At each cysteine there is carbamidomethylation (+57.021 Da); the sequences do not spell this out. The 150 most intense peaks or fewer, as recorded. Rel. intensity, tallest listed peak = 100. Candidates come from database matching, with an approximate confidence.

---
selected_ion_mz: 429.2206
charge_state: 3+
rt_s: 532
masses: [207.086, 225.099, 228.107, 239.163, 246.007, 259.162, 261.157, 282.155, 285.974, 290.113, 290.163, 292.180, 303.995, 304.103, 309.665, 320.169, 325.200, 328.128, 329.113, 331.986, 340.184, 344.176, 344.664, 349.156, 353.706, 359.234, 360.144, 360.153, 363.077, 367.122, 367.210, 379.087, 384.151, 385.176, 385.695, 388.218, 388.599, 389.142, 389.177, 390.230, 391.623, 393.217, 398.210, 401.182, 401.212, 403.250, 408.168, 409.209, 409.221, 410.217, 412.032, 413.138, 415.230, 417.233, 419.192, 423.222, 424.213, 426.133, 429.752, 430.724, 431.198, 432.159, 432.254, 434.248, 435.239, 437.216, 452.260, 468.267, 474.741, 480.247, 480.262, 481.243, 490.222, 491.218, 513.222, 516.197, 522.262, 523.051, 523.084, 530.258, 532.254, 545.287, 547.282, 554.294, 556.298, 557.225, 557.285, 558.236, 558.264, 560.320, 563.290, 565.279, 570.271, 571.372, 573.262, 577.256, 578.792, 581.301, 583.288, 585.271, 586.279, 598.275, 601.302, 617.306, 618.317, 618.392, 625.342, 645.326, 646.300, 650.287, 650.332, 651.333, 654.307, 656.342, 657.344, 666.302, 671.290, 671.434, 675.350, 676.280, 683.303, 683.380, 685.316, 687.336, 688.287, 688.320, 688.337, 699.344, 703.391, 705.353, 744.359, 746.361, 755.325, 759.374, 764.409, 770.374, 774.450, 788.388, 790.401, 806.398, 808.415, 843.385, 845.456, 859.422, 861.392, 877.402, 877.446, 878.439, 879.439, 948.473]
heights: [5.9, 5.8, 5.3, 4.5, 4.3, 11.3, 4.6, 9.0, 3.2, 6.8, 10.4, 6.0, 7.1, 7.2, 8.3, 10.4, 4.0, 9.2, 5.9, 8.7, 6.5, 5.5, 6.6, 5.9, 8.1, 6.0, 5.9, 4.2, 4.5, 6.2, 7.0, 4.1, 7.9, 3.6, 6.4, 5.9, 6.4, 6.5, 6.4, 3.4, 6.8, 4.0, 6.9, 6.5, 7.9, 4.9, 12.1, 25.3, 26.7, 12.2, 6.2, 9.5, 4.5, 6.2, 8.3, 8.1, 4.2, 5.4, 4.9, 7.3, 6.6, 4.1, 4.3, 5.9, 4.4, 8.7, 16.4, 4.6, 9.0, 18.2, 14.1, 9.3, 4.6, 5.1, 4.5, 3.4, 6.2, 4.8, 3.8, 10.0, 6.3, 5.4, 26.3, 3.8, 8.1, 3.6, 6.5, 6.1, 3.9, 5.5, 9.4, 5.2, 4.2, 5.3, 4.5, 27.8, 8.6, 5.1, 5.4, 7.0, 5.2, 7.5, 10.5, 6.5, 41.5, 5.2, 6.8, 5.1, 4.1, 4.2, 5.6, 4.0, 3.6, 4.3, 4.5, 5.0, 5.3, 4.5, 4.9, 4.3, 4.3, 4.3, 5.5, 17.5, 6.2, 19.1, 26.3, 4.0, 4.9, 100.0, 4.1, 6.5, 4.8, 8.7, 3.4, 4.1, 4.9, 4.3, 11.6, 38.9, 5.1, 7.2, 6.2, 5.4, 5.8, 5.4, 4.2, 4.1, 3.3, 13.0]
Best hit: HSLAATSADREK
Match confidence: 99%
Modifications: none | Calculated monoisotopic mass: 1284.6422 Da | Explained intensity: 37% | Bond coverage: 9 of 11 | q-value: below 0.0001 | Taxon: Caulobacter vibrioides
Identified fragments:
y3: 432.254
y4: 547.282
y5: 618.317
y5(2+): 309.665
y6: 705.353
y7: 806.398
y8: 877.446
y9: 948.473
y9(2+): 474.741
b2: 225.099
b4: 409.221
b5: 480.262
b6: 581.301
b11(2+): 570.271
y3-17: 415.230
y4-17: 530.258
y5-17: 601.302
y6-18: 687.336
y6-17: 688.320
y6-18(2+): 344.176
y6-17(2+): 344.664
y7-18: 788.388
y8-18: 859.422
b2-18: 207.086
b3-18: 320.169
b6-18: 563.290
b6-18(2+): 282.155
b7-18: 650.332
a5: 452.260
parent-18(3+): 423.222
b7-18+i: 651.333

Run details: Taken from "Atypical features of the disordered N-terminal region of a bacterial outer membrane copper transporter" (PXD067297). The sample was sourced from Caulobacter vibrioides NA1000. Conditions of this sample: strain: NA1000; medium: PYE. Proteolysis: trypsin. MS instrument: timsTOF Pro.